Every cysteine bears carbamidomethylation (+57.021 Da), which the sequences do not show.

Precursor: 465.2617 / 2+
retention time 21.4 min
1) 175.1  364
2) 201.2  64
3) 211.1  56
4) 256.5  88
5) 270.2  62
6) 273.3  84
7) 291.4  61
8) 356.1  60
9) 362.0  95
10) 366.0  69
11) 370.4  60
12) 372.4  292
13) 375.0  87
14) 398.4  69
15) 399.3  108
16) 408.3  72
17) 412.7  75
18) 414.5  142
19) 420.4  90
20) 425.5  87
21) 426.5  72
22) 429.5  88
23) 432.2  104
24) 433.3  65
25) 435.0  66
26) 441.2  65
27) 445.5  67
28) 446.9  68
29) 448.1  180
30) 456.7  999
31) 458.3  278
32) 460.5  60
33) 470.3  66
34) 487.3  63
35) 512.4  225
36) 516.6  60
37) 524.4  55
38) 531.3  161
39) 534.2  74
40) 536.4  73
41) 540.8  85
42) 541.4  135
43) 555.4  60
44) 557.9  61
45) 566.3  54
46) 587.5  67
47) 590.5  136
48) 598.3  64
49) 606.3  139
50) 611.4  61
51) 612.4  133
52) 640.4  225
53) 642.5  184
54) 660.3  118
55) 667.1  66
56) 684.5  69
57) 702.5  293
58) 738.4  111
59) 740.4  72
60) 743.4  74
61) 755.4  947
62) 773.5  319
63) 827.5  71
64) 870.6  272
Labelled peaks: 456.7 parent-H2O++; 755.4 b7; 175.1 y1; 773.5 y7; 640.4 b6; 531.3 y5; 541.4 b5; 612.4 a6; 660.3 y6; 738.4 b7-NH3; 399.3 b3; 470.3 b4; 270.2 b2; 524.4 b5-NH3
Likeliest peptide: RLEAAVDR (prob. 99%)
PTMs: none; Chemical formula: C38H68N14O13; Precursor error: -0.2 ppm; Intensity explained: 43%; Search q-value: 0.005; Residues whose order the peaks leave open: none

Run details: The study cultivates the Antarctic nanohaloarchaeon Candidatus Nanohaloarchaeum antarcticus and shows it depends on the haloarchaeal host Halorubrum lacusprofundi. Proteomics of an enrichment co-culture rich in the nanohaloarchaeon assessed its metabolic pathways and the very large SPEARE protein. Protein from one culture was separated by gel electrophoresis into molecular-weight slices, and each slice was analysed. The sample: run type: fraction series; organism: Candidatus Nanohaloarchaeum antarcticus with Halorubrum lacusprofundi (enrichment co-culture); material: cells (whole cell protein extract); extract: SDS-PAGE gel slice, in-gel trypsin digest; fraction: gel slice 95-175 kDa. Proteolytic enzyme: trypsin. Tandem mass spectra were obtained on Orbitrap Fusion Lumos. Fragments were measured at unit resolution, so match them within 0.5 m/z.